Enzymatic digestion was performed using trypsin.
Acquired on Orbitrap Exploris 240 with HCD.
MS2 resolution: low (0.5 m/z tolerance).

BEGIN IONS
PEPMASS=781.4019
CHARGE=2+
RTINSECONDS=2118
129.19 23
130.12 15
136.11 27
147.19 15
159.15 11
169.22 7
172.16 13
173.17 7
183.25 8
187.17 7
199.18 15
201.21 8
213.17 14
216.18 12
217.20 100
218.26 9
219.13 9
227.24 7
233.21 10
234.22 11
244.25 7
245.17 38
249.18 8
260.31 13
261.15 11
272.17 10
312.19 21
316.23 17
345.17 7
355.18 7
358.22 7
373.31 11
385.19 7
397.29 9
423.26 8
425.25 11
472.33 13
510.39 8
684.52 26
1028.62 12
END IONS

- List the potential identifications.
    MLASMSQEPDVILK [very high, 99%]

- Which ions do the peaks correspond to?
  y1-18 (129.19) | y1 (147.19) | a2 (217.20) | b2-18 (227.24) | b2 (245.17) | y2 (260.31) | b3 (316.23) | y3-18 (355.18) | y3 (373.31) | b4-18 (385.19) | y4 (472.33) | y6 (684.52) | y9 (1028.62)

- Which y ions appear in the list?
  y1, y2, y3, y4, y6 and y9.

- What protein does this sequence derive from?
  La protein homolog (411833, A0A7M7R780), residues 89 to 102.

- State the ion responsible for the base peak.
  The signal at m/z 217.20 is annotated a2: the first 2 residues (ML), charge 1+, minus CO.

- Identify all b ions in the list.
  b2 and b3.